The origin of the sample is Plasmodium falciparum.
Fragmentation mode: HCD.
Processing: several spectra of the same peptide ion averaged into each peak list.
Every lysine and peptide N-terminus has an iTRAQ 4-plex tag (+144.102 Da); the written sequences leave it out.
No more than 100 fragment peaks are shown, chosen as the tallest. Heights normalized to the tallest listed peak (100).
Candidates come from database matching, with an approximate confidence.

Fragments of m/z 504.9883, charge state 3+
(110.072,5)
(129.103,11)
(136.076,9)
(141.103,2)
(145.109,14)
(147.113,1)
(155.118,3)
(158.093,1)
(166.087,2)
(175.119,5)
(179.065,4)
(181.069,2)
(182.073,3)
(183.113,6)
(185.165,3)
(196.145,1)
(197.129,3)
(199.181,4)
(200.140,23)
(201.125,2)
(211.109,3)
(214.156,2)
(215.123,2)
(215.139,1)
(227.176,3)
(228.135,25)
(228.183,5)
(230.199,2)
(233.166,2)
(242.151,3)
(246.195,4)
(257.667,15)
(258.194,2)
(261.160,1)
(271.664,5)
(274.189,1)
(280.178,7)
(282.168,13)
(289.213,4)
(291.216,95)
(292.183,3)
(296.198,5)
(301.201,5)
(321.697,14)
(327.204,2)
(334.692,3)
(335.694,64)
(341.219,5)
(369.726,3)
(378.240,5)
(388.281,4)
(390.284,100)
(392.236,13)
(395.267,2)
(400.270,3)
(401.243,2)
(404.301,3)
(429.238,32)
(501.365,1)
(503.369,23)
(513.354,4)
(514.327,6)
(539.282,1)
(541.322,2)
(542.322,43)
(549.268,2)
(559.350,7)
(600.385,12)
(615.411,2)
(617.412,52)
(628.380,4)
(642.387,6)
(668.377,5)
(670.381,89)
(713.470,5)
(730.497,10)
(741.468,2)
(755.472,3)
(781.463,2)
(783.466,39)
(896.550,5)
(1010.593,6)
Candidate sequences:
#1 HFIQILNIVK | 99%
Mods: only the fixed ones
Molecular formula: C67[13C]6H121N17[15N]2O15
Bond coverage: 9 of 9
Order taken from the database: none
Peaks accounted for: 390.284 = y2+; 291.216 = y1+; 670.381 = b4+; 335.694 = b4++; 617.412 = y4+; 542.322 = b3+; 783.466 = b5+; 429.238 = b2+; 228.135 = LN internal; 503.369 = y3+; 200.140 = LN-CO internal; 145.109 = cleaved tag; 282.168 = b1+; 392.236 = b5++; 600.385 = y4-NH3+; 730.497 = y5+; 642.387 = a4+; 1010.593 = b7+; 514.327 = a3+; 713.470 = y5-NH3+; 110.072 = imm H; 341.219 = ILN internal; 271.664 = b3++; 896.550 = b6+; 199.181 = IL-CO internal; 755.472 = a5+; 242.151 = IQ internal; 227.176 = IL internal; 233.166 = FI-CO internal; 401.243 = a2+; 214.156 = IQ-CO internal; 327.204 = NIV internal; 215.123 = b2++; 274.189 = y1-NH3+; 261.160 = FI internal